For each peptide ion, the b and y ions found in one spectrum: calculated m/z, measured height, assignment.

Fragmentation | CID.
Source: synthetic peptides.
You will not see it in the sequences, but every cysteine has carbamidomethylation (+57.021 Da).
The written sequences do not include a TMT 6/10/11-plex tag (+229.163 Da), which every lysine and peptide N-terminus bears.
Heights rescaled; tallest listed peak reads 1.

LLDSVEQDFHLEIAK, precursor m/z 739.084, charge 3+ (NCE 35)
343.254: 0.040 b1
376.276: 0.240 y1
447.313: 0.530 y2
456.338: 0.040 b2
470.295: 0.110 y6^2+
543.829: 0.140 y7^2+
560.397: 0.490 y3
571.365: 0.290 b3
601.343: 0.020 y8^2+
658.397: 0.060 b4
665.372: 0.030 y9^2+
689.440: 0.890 y4
707.364: 1.000 b10^2+
757.466: 0.150 b5
763.906: 0.390 b11^2+
802.524: 0.670 y5
822.943: 0.260 y12^2+
828.428: 0.890 b12^2+
880.457: 0.040 y13^2+
884.970: 0.370 b13^2+
886.508: 0.310 b6
920.488: 0.170 b14^2+
936.999: 0.070 y14^2+
939.582: 0.110 y6
1014.567: 0.050 b7
1086.651: 0.030 y7
1129.594: 0.490 b8
1201.678: 0.020 y8
1276.662: 0.370 b9

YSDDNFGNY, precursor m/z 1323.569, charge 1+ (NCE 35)
393.234: 0.050 b1
480.266: 0.050 b2
595.292: 0.450 b3
710.319: 1.000 b4
824.362: 0.360 b5
931.343: 0.010 y8
971.431: 0.430 b6
1028.452: 0.260 b7
1142.495: 0.710 b8

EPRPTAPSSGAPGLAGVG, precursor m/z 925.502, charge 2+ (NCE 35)
359.213: 0.120 b1
570.325: 0.210 y7
576.814: 0.010 b9^2+
605.325: 0.050 b10^2+
612.367: 0.040 b3
641.362: 0.180 y8
689.370: 0.030 b12^2+
709.419: 0.050 b4
717.881: 0.260 b13^2+
746.399: 0.040 y17^2+
774.423: 0.570 b14^2+
785.415: 0.010 y10
809.941: 0.470 b15^2+
810.467: 0.280 b5
838.452: 0.970 b16^2+
872.447: 0.010 y11
881.504: 0.190 b6
887.986: 1.000 b17^2+
969.500: 0.110 y12
1040.537: 0.020 y13
1065.589: 0.020 b8
1152.621: 0.030 b9
1209.642: 0.040 b10
1238.638: 0.020 y15
1280.680: 0.490 b11
1434.754: 0.020 b13
1491.791: 0.200 y17
1547.838: 0.030 b14
1675.896: 0.010 b16

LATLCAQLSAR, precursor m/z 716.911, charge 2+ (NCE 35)
246.156: 0.020 y2
323.188: 0.020 y6^2+
333.188: 0.050 y3
343.254: 0.450 b1
414.291: 0.340 b2
446.272: 0.070 y4
459.745: 0.020 y8^2+
515.339: 0.330 b3
545.787: 0.010 y10^2+
574.331: 0.070 y5
628.423: 0.330 b4
645.368: 0.210 y6
788.454: 0.340 b5
805.398: 0.390 y7
859.491: 0.190 b6
918.483: 0.320 y8
987.549: 0.350 b7
1019.530: 0.540 y9
1090.567: 1.000 y10
1100.634: 0.180 b8
1187.666: 0.090 b9
1258.703: 0.090 b10

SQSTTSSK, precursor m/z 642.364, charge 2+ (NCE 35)
317.202: 0.074 b1
326.197: 0.003 y4^2+
376.276: 0.066 y1
376.721: 0.011 y5^2+
420.237: 0.008 y6^2+
445.261: 0.101 b2
463.308: 0.090 y2
484.267: 0.013 y7^2+
532.293: 0.074 b3
550.340: 0.158 y3
633.341: 1.000 b4
651.387: 0.084 y4
734.388: 0.047 b5
752.435: 0.099 y5
821.420: 0.071 b6
839.467: 0.148 y6
908.452: 0.039 b7
967.526: 0.098 y7

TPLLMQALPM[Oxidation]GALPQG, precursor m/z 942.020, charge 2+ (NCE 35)
301.151: 0.210 y3
331.218: 0.010 b1
414.235: 0.060 y4
541.355: 0.020 b3
654.439: 0.050 b4
785.479: 0.060 b5
786.381: 0.860 y8
899.466: 0.120 y9
913.538: 0.150 b6
970.503: 0.020 y10
984.575: 0.110 b7
1097.659: 1.000 b8
1098.561: 0.440 y11
1229.602: 0.020 y12
1341.747: 0.010 b10
1342.686: 0.020 y13
1469.806: 0.090 b12
1552.823: 0.010 y15
1582.890: 0.660 b13

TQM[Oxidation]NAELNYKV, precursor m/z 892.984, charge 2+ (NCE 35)
331.218: 0.143 b1
459.276: 0.286 b2
475.344: 0.428 y2
638.407: 0.428 y3
720.355: 0.143 b4
727.879: 0.143 y10^2+
752.450: 0.571 y4
791.392: 0.143 b5
834.445: 1.000 b10^2+
865.534: 0.714 y5
920.435: 0.428 b6
994.577: 0.286 y6
1033.519: 0.143 b7
1065.614: 0.286 y7
1147.562: 0.143 b8
1179.657: 0.286 y8
1310.625: 0.143 b9

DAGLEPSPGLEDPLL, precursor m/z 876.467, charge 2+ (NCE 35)
342.239: 0.100 y3
345.197: 0.040 b1
416.234: 0.020 b2
457.266: 0.100 y4
473.256: 0.020 b3
586.340: 0.240 b4
699.392: 0.020 y6
715.382: 1.000 b5
756.414: 0.020 y7
812.435: 0.050 b6
853.467: 0.630 y8
899.467: 0.580 b7
940.499: 0.010 y9
1037.551: 0.850 y10
1053.541: 0.030 b9
1166.625: 0.290 b10
1295.668: 0.210 b11
1336.699: 0.010 y13
1407.737: 0.030 y14
1410.695: 0.220 b12

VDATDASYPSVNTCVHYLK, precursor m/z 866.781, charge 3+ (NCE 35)
326.715: 0.020 y3^2+
329.239: 0.050 b1
376.276: 0.520 y1
395.245: 0.170 y4^2+
444.266: 0.240 b2
444.779: 0.060 y5^2+
489.360: 0.660 y2
515.303: 0.120 b3
524.794: 0.120 y6^2+
575.318: 0.190 y7^2+
616.350: 0.100 b4
632.339: 0.270 y8^2+
652.423: 0.720 y3
681.874: 0.120 y9^2+
731.377: 0.770 b5
773.916: 1.000 y11^2+
789.482: 0.980 y4
802.414: 0.380 b6
888.550: 0.220 y5
889.446: 0.440 b7
898.964: 0.040 y13^2+
934.482: 0.360 y14^2+
973.959: 0.530 b16^2+
1042.520: 0.100 y16^2+
1048.581: 0.240 y6
1052.510: 0.700 b8
1055.491: 0.490 b17^2+
1078.038: 0.170 y17^2+
1112.033: 0.220 b18^2+
1135.552: 0.090 y18^2+
1149.562: 0.220 b9
1236.595: 0.080 b10
1263.672: 0.250 y8
1335.663: 0.100 b11
1449.772: 0.080 y10
1546.825: 0.140 y11
1550.754: 0.020 b13
1709.888: 0.020 y12
1710.784: 0.020 b14
1809.853: 0.100 b15